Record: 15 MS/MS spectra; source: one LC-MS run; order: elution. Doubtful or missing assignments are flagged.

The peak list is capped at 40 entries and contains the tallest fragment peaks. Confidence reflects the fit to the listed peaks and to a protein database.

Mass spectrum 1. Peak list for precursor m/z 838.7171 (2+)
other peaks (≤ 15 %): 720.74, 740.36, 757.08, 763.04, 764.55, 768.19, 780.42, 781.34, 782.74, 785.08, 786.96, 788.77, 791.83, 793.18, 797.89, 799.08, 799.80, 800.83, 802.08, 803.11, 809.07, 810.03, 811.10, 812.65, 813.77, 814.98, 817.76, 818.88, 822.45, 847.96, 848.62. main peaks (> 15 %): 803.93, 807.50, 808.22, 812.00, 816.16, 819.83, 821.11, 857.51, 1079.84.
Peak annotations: -
Peptide candidates: no confident match

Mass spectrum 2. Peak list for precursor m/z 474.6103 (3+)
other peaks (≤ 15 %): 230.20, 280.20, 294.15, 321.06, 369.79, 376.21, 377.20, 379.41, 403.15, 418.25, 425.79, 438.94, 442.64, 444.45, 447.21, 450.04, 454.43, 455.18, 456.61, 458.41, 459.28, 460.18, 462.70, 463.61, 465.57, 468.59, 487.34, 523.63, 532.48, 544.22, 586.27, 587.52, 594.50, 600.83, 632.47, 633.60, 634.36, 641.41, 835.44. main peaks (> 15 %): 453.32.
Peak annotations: -
Peptide candidates: no reliable match

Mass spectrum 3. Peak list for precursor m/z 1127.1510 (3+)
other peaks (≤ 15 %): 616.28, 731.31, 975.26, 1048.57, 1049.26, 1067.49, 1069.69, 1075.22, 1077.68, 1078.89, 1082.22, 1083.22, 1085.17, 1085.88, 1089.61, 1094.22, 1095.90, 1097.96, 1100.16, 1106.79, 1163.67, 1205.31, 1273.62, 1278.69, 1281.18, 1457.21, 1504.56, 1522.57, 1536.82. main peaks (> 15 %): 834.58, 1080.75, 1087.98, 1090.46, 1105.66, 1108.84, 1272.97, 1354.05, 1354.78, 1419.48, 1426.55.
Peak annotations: -
Peptide candidates: no reliable match

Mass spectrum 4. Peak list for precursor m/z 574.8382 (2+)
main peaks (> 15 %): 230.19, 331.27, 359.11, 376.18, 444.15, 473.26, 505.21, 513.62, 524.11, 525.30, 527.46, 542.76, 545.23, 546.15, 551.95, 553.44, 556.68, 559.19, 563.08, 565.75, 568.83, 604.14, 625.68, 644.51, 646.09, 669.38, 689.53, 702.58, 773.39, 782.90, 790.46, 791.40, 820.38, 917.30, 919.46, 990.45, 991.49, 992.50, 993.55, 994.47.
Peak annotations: -
Peptide candidates: unassigned

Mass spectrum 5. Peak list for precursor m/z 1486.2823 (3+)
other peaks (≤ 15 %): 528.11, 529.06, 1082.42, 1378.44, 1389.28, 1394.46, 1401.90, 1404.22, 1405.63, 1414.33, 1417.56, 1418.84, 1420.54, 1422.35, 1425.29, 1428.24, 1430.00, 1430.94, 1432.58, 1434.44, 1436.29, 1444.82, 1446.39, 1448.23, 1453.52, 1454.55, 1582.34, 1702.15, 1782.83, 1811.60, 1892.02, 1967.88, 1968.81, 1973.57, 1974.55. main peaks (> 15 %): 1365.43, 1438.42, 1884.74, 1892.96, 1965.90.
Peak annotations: -
Peptide candidates: unidentified

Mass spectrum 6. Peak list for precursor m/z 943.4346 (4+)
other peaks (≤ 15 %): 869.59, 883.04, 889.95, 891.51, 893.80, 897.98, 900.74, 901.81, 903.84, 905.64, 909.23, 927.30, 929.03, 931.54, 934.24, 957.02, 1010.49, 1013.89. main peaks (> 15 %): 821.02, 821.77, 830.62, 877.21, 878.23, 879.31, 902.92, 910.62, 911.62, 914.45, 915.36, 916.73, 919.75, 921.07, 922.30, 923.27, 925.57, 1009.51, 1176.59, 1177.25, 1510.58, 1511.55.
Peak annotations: 915.36 b7 | 1009.51 b17^2
Peptide candidates:
- [+229.1629]-LEEGVASDEEAAEEEAEPGSGPPPPEPDGSPAAVPQ | uncertain, 60%

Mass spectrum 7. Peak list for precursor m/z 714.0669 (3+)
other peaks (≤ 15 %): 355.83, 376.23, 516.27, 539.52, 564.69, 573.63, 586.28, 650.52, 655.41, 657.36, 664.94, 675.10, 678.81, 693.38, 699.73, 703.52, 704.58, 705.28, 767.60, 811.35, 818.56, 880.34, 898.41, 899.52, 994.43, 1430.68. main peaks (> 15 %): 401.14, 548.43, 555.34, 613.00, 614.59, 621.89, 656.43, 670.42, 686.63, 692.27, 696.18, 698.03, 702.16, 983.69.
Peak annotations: 401.14 y3 | 516.27 y4 | 355.83 y6^2 | 811.35 y7 | 898.41 y8 | 573.63 y10^2 | 555.34 b3 | 767.60 b5 | 994.43 b7 | 548.43 b8^2 | 621.89 b9^2 | 1430.68 b11 | 983.69 b16^2 | 692.27 y6-H2O | 564.69 y10-H2O^2 | 539.52 b8-H2O^2 | 656.43 b10-H2O^2 | 613.00 b9-H2O^2 or y5 | 880.34 b6 or y8-H2O | 693.38 y6-H2O 13C
Peptide candidates:
- [+229.1629]-LVIPDLNTM[+15.9949]STPPDILR | secure, 99%
Modifications: a TMT 6/10/11-plex tag on the N-terminus and oxidation on M9
Precursor mass error: -1.1 ppm
Share of listed intensity explained: 45%
Bonds covered: 10 of 16
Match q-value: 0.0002
Residues whose order the peaks leave open: L1-I3, P4-D5, L6-N7

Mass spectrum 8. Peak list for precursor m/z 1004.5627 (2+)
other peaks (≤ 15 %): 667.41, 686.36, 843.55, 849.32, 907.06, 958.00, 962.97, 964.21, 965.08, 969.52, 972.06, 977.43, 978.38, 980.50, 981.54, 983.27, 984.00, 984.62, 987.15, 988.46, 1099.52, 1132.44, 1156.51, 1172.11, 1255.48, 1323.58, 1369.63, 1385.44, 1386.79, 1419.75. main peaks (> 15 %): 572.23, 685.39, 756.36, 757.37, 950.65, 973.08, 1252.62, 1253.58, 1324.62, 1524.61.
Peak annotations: 1252.62 y11 | 1323.58 y12 | 572.23 b4 | 685.39 b5 | 756.36 b6 | 667.41 b5-H2O | 686.36 b5 13C | 757.37 b6 13C
Peptide candidates:
- [+229.1629]-AAISLAPGPPPFGLEWR | uncertain, 60%

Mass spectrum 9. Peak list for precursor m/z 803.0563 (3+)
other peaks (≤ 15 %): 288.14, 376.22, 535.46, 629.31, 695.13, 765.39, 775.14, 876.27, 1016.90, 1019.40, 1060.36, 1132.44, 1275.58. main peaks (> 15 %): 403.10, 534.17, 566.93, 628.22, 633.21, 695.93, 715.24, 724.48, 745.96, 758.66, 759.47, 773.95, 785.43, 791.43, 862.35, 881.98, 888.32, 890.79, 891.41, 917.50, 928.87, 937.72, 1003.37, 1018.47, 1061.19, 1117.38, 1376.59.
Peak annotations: 288.14 y2 | 403.10 y3 | 534.17 y4 | 633.21 y5 | 917.50 y8 | 1018.47 y9 | 1275.58 y11 | 876.27 b5 | 1132.44 b8 | 695.13 b10^2 | 745.96 b11^2 | 773.95 b12^2 | 888.32 b14^2 | 937.72 b15^2 | 1003.37 b16^2 | 1060.36 b17^2 | 1117.38 b18^2 | 765.39 b12-H2O^2 | 1019.40 y9 13C
Peptide candidates:
- [+229.1629]-WEEAMANAQETGNLVMDIR | secure, 99%
Modifications: a TMT 6/10/11-plex tag on the N-terminus
Precursor mass error: -1.7 ppm
Share of listed intensity explained: 55%
Bonds covered: 10 of 18
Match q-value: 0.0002
Residues whose order the peaks leave open: W1-M5, A6-A8, Q9-E10, N13-L14

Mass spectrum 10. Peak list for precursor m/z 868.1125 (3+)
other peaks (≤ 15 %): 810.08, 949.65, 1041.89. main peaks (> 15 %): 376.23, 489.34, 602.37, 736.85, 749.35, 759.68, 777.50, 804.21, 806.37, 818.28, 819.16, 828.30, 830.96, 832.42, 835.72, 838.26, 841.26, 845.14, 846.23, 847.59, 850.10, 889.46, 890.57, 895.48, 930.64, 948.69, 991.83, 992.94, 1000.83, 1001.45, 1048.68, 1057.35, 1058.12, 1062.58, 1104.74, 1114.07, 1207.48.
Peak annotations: -
Peptide candidates: no peptide assigned

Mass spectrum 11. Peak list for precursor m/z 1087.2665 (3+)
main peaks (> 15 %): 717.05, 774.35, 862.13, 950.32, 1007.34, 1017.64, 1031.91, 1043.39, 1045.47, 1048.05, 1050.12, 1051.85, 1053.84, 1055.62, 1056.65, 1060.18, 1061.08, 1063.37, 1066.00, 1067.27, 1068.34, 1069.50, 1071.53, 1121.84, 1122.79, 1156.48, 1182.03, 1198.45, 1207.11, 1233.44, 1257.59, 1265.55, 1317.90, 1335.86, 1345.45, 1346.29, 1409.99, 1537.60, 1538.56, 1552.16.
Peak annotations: 950.32 y6 | 1198.45 y8 | 1537.60 y11 | 1121.84 y15^2 | 1317.90 y18^2 | 1409.99 y20^2 | 862.13 b11^2 | 1538.56 y11 13C
Peptide candidates:
- [+229.1629]-VILAEFDYNAK[+229.1629]PLETFPFDQSK[+229.1629] | probable, 90%
Modifications: a TMT 6/10/11-plex tag on the N-terminus, a TMT 6/10/11-plex tag on K11 and a TMT 6/10/11-plex tag on K22
Precursor mass error: -0.3 ppm
Share of listed intensity explained: 22%
Bonds covered: 6 of 21
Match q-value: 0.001
Residues whose order the peaks leave open: V1-I2, L3-A4, E5-D7, Y8-K11, P12-E14, T15-F16, P17-K22

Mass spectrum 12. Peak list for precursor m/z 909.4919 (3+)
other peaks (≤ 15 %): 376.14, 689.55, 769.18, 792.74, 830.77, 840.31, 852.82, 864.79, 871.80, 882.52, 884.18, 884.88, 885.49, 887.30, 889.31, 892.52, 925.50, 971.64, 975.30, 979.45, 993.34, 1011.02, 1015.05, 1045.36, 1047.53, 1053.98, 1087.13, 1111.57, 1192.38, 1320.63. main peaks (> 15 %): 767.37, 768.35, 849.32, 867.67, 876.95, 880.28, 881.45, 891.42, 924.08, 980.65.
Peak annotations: 376.14 y1 | 767.37 y4 | 880.28 y5 | 993.34 y6 | 891.42 y13^2 | 849.32 b5 | 1045.36 b7 | 1192.38 b8 | 1320.63 b9 | 689.55 b10^2 | 867.67 b13^2 | 924.08 b14^2 | 980.65 b15^2 | 975.30 y6-H2O | 971.64 b15-H2O^2 | 768.35 y4 13C
Peptide candidates:
- [+229.1629]-ETEIM[+15.9949]PVFQGLNELIPMYK[+229.1629] | secure, 99%
Modifications: a TMT 6/10/11-plex tag on the N-terminus, oxidation on M5 and a TMT 6/10/11-plex tag on K19
Precursor mass error: +2.3 ppm
Share of listed intensity explained: 66%
Bonds covered: 10 of 18
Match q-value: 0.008
Residues whose order the peaks leave open: E1-M5, L11-E13, P16-Y18

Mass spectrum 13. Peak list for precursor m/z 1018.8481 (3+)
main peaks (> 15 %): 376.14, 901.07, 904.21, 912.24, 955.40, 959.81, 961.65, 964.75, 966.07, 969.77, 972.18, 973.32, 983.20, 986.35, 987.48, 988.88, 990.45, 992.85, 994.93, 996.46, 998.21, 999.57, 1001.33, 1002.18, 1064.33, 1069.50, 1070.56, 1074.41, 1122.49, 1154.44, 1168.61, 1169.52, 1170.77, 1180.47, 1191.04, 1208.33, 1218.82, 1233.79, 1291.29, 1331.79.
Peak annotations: -
Peptide candidates: no peptide assigned

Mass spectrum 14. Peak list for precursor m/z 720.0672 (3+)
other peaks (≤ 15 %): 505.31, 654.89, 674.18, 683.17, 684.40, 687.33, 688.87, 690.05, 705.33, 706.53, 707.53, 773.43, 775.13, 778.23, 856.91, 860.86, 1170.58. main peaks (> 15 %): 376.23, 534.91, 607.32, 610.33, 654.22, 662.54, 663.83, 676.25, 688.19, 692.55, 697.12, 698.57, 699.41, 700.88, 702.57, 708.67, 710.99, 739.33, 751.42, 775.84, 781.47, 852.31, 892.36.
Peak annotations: -
Peptide candidates: unidentified

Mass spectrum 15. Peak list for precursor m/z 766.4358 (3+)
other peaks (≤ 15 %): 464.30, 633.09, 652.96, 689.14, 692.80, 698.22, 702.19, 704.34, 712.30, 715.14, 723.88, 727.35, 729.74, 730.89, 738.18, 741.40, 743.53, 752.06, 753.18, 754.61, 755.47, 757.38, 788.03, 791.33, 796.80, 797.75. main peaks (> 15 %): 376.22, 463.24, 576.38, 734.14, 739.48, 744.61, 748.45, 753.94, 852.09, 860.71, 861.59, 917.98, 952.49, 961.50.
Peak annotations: -
Peptide candidates: not identified

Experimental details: Source species: Sus scrofa domesticus. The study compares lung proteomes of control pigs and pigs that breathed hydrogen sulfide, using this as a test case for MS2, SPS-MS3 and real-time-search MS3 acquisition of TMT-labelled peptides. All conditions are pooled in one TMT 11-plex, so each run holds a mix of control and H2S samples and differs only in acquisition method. Conditions of this sample: material: lung tissue; tmt mix: control and hydrogen sulfide inhalation lung samples; fraction: fraction 4. Proteolysis: trypsin. Precursors were fragmented using CID; instrument: Orbitrap Fusion Lumos. Fragment masses are of low resolution, good to about 0.5 m/z.